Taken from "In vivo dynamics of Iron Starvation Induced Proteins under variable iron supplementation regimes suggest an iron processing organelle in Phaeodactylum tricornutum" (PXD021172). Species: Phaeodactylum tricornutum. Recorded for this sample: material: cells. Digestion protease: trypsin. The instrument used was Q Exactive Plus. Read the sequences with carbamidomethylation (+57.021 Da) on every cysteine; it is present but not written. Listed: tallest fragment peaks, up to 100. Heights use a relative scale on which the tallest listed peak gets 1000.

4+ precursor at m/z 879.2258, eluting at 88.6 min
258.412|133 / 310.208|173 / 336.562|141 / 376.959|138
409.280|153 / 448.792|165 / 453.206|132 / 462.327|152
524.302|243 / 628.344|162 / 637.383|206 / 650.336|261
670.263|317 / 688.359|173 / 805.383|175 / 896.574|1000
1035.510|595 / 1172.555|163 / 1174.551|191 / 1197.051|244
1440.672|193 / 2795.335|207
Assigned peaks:
896.574 → y(8)
448.792 → y(8)²⁺
1035.510 → b(10)
805.383 → b(15)²⁺
409.280 → internal PVLV
670.263 → internal PLNDDD
Peptide call: VGEDAHLALEPYKEGIPLNDDDLLPVLVDILK
Confidence: 60%
Observed mass: 3512.874 Da